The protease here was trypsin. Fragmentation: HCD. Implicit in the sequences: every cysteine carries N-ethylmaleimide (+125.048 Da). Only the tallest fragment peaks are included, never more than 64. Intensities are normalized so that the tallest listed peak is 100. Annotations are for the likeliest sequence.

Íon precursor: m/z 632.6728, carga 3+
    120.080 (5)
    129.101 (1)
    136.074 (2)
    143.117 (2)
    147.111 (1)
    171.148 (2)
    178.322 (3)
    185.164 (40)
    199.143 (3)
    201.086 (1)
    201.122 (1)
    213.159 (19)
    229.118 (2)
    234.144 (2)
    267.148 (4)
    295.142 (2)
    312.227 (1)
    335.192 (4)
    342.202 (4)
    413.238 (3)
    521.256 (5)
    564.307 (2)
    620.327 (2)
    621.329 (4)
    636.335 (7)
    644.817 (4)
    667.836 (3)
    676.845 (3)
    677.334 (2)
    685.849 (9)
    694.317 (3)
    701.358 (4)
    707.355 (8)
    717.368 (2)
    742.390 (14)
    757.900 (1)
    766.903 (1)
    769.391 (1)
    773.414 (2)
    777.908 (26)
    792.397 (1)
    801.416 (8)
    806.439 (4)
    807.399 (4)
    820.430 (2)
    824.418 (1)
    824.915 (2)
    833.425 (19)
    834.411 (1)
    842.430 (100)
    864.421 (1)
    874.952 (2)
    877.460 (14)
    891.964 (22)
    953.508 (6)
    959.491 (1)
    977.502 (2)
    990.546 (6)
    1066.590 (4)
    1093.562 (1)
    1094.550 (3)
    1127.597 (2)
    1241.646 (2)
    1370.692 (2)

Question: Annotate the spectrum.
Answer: y1-H2O = 129.101 | y1 = 147.111 | a2 = 185.164 | internal EA = 201.086 | internal IS = 201.122 | b2 = 213.159 | internal VE = 229.118 | y2 = 234.144 | y3 = 335.192 | b3 = 342.202 | b4 = 413.238 | y5 = 521.256 | y11++ = 564.307 | y6 = 620.327 | y12++ = 621.329 | y13-H2O++ = 676.845 | y13-NH3++ = 677.334 | y13++ = 685.849 | y7 = 707.355 | y14++ = 742.390 | y15-NH3++ = 769.391 | y15++ = 777.908 | y16-H2O++ = 833.425 | y16++ = 842.430 | y9 = 877.460 | y17++ = 891.964 | y10 = 990.546 | y11 = 1127.597 | y12 = 1241.646 | y13 = 1370.692

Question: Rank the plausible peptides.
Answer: IVEAIENHLGISVGETSK
Confidence: very high, 99%
Could also be: none close

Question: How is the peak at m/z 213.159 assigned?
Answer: m/z 213.159 is identified as b2, representing the first 2 residues (IV), charge 1+.

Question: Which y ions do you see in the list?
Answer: y1, y2, y3, y5, y6, y7, y9, y10, y11, y12, y13, y14, y15, y16 and y17.